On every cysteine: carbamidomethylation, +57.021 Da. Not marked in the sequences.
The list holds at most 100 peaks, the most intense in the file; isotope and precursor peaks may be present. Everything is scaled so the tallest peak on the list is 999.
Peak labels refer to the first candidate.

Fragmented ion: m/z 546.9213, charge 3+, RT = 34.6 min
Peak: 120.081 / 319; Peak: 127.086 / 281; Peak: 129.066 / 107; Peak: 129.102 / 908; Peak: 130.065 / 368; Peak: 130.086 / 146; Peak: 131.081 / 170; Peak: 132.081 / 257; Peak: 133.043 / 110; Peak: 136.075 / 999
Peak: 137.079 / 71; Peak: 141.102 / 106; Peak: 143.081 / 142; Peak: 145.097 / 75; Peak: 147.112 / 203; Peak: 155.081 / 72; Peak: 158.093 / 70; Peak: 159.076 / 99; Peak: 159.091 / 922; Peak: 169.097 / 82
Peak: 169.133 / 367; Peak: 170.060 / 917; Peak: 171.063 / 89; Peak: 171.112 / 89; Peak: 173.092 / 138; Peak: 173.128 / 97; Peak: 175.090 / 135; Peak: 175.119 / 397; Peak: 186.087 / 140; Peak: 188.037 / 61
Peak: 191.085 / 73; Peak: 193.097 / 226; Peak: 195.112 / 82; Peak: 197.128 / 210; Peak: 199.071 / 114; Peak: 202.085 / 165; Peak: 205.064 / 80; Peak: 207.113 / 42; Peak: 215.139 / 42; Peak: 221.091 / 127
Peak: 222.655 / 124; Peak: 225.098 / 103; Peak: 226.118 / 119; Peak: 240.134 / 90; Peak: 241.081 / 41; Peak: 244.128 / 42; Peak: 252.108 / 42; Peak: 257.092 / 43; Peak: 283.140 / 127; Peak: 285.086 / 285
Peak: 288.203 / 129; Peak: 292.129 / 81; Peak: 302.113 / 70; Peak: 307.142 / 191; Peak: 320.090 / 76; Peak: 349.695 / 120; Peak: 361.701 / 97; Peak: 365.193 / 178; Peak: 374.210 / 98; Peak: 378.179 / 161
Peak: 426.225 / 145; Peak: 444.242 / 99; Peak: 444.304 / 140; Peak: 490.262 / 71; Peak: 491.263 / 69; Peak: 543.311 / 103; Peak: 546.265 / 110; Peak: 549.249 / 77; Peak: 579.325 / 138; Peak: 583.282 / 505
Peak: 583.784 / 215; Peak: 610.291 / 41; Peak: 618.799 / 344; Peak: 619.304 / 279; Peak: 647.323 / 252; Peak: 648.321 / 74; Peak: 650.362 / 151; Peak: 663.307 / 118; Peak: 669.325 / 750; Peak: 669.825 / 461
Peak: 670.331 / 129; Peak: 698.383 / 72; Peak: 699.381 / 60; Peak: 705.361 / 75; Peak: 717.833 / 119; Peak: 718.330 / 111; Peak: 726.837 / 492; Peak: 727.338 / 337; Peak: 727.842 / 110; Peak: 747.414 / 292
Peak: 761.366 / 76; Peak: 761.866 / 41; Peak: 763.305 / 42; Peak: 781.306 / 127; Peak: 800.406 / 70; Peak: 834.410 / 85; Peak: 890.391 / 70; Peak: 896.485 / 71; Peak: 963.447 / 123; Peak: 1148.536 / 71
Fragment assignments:
- imm. Y, 136.075
- imm. Y M+1, 137.079
- y1-NH3, 158.093
- imm. W, 159.091
- y1, 175.119
- y3++, 222.655
- y2, 288.203
- b2, 302.113
- y5++, 361.701
- y6++, 426.225
- y3, 444.304
- y9++, 583.282
- y9++ M+1, 583.784
- y10-NH3++, 610.291
- y10++, 618.799
- y10++ M+1, 619.304
- y11++, 669.325
- y11++ M+1, 669.825
- y11++ M+2, 670.331
- y5-NH3, 705.361
- y12-H2O++, 717.833
- y12-H2O++ M+1, 718.330
- y12++, 726.837
- y12++ M+1, 727.338
- y12++ M+2, 727.842
- y6-NH3, 834.410
- y7-NH3, 963.447
- y9-NH3, 1148.536
Proposed sequence: WDTAGQEEYDRLR 99%
Mods: none; Calculated monoisotopic mass: 1637.7434 Da; Precursor mass error: -0.8 ppm; Explained intensity: 41%; Backbone bonds with an ion: 9 of 12; Protein: Rho-related GTP-binding protein RhoG (RHOG, P84095); Residues: 56-68; Organism: Homo sapiens; Observed mass: 1637.742 Da
Likely co-fragmented peptide: LNHPGQISAGYAPVLDCHTAHIACK (5+, m/z 546.87): y1 147.112, y2 307.142, b3 365.193, y3 378.179, y4 491.263, b6 647.323, y7 800.406

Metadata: The analysed material came from Homo sapiens. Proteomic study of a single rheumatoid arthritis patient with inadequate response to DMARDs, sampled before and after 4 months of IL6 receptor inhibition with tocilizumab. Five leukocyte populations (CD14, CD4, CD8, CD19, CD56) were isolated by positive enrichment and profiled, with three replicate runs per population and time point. Conditions of this sample: clinical group: rheumatoid arthritis; material: CD14+ monocytes; treatment: tocilizumab; time: 4 months; method: LC-MS/MS Q Exactive. Spectra were acquired by HCD fragmentation.